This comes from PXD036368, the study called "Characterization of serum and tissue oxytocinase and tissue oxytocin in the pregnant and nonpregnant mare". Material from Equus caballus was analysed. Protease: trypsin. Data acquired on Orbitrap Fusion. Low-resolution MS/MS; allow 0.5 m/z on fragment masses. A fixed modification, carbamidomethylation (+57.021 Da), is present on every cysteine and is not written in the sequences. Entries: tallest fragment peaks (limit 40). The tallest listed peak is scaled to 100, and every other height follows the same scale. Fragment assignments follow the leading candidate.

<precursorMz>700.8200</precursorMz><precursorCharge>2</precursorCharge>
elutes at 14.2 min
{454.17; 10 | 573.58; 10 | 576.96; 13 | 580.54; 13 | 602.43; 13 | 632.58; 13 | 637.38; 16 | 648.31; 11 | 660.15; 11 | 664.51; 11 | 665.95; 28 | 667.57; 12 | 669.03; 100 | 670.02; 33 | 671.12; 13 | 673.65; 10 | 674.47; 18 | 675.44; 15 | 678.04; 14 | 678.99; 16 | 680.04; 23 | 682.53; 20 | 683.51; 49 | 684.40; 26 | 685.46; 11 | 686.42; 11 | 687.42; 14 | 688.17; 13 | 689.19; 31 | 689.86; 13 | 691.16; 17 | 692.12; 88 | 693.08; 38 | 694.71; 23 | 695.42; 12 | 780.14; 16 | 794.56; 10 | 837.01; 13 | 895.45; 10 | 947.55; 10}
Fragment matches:
454.17 y3
895.45 y7
576.96 y9²⁺
947.55 b8
692.12 p-H2O²⁺
Top hit: FTAWTKPDCM[+15.9949]K, probability 0.98
Modifications: oxidation on M10; Formula: C62H93N15O18S2; Calculated mass: 1399.6264 Da; Bond coverage: 3 of 10; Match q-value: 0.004; From protein: Serpin B8 (SERPINB9, A0A9L0RGU0); Species: Equus caballus; Measured neutral mass: 1399.625 Da; Order taken from the database: F1-T2, A3-W4, T5-D8, C9-K11